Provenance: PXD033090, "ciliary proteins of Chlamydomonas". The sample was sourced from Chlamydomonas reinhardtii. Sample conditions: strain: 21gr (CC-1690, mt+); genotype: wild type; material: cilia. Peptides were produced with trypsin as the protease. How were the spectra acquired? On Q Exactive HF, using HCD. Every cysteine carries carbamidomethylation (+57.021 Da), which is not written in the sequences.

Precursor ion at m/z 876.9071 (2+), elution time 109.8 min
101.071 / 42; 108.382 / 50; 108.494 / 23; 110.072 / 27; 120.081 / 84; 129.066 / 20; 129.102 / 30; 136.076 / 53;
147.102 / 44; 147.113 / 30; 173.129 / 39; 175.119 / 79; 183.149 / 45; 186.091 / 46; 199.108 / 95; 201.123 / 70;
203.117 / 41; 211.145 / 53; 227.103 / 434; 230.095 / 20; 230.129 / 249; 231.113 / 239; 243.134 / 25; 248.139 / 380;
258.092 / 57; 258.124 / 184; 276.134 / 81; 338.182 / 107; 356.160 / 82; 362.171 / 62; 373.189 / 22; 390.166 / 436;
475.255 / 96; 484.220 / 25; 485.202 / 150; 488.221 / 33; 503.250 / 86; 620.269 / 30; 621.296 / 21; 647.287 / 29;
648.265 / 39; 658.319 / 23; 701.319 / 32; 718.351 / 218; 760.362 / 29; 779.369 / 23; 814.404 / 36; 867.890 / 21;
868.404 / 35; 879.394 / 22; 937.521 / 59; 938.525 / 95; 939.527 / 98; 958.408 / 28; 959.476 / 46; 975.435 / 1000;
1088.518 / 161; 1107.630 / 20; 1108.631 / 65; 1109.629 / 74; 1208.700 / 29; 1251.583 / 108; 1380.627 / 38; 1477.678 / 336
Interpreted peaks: 175.119 is y1, 338.182 is y2, 621.296 is y5, 718.351 is y6, 975.435 is y8, 488.221 is y8^2, 1088.518 is y9, 1251.583 is y10, 1380.627 is y11, 1477.678 is y12, 276.134 is b2, 373.189 is b3, 701.319 is y6-17, 958.408 is y8-17, 258.124 is b2-18, 356.160 is b3-17, 484.220 is b4-18, 485.202 is b4-17, 647.287 is b5-18, 648.265 is b5-17, 760.362 is b6-18, 101.071 is a1, 248.139 is a2, 183.149 is internal LP-28, 199.108 is internal PE-28, 211.145 is internal LP, 227.103 is internal PE, 230.095 is internal PC-28, 258.092 is internal PC, 390.166 is internal PEY, 503.250 is internal PEYL, 120.081 is imm F, 136.076 is imm Y
Best hit: QFPEYLPCPGPEYR (confidence 0.99)
Modified residues: only the fixed ones; Molecular formula: C81H113N19O23S; Precursor error: +1.1 ppm; Share of listed intensity explained: 72%; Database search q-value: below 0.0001; Source protein: TmcB/TmcC TPR repeats domain-containing protein (CHLRE_01g003950v5, A0A2K3E4X2); Organism: Chlamydomonas reinhardtii; Measured neutral mass: 1751.800 Da; Order taken from the database: Q1-F2, P7-C8, G10-E12